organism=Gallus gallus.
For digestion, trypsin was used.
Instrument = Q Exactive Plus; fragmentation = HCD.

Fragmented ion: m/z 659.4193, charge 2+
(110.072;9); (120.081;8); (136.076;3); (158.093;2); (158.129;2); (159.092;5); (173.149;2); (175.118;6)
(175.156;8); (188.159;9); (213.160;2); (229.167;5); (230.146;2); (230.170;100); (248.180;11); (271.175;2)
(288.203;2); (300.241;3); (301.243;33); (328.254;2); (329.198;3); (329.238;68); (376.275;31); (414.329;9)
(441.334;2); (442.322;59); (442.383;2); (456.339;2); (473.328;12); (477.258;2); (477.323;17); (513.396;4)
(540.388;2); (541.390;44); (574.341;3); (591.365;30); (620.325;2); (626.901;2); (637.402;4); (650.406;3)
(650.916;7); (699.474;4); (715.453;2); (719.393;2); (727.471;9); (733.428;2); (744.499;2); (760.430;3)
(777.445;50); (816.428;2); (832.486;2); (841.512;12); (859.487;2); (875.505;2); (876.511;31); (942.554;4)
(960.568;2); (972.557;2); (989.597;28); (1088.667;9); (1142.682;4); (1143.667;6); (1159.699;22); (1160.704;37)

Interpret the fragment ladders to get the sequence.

In neutral form, the 2+ precursor at m/z 659.4193 has a mass of 1316.824 Da.

y series read C-terminus first; origin at water plus a proton (19.018):
y1 376.275: +357.257 = K(+229.16)
y2 477.323: +101.048 = T
y3 591.365: +114.042 = N
y4 777.445: +186.080 = W
y5 876.511: +99.066 = V
y6 989.597: +113.086 = L/I
From: last y ion; to: whole peptide (MH+); difference: 328.23 = V with the terminal +229.16

b series, read from the N-terminus, starting from a proton (1.007):
b1 329.238: +328.231 = V with the terminal +229.16
b2 442.322: +113.084 = L/I
b3 541.390: +99.068 = V
b4 727.471: +186.081 = W
b5 841.512: +114.041 = N
b6 942.554: +101.042 = T
Taking water and the last b ion from MH+ leaves 357.27 = K(+229.16)

The spectrum is assigned to [TMT6plex]-VIVWNTK[TMT6plex], calculated mass 1316.822 Da. The steps do not tell L from I, so the letters chosen there are not shown by the ladders.

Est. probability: 99%
Fragment assignments: y1 at 376.275; y2 at 477.323; y3 at 591.365; y4 at 777.445; y5 at 876.511; y6 at 989.597; b1 at 329.238; b2 at 442.322; b3 at 541.390; b4 at 727.471; b5 at 841.512; b6 at 942.554; y3-NH3 at 574.341; y5-NH3 at 859.487; a1 at 301.243; a2 at 414.329; a3 at 513.396; a4 at 699.474; prec-H2O^2+ at 650.406; internal IV at 213.160; immonium W at 159.092; whole tag at 230.170